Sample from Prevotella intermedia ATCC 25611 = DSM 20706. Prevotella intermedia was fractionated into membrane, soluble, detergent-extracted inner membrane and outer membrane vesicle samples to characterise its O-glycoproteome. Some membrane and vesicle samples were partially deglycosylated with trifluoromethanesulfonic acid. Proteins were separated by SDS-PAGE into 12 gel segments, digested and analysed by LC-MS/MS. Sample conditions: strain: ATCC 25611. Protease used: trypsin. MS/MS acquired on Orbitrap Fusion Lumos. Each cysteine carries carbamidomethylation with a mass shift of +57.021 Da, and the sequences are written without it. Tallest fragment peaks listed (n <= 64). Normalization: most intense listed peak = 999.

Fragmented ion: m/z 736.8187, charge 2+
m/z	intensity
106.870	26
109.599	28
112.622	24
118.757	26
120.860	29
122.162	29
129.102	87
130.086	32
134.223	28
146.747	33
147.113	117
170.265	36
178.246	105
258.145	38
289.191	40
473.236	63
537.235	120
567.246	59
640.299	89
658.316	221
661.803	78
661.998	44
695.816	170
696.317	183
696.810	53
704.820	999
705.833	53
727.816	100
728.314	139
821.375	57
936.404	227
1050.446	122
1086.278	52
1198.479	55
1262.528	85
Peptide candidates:
  ETGRVDYDNM[Oxidation]EK | 90%
Modified residues: oxidation on M10
Molecular formula: C59H93N17O25S
Calculated mass: 1471.6249 Da
Share of listed intensity explained: 68%
Backbone bonds with an ion: 5 of 11
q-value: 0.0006
From protein: Serine hydroxymethyltransferase (glyA, A0A2G8I1R4)
Location: 142-153
Species: Prevotella intermedia
Neutral mass: 1471.623 Da
Stretches of unproven order: E1-D6, M10-E11
Peaks accounted for: 129.10 y1-H2O, 130.09 y1-NH3, 147.11 y1, 258.15 y2-H2O, 473.24 y4-CH4SO, 537.24 y4, 640.30 b6-H2O, 658.32 b6, 704.82 precursor-CH4SO(2+), 727.82 precursor-H2O(2+), 728.31 precursor-H2O(2+) M+1, 821.38 b7, 936.40 b8, 1050.45 b9, 1262.53 b11-CH4SO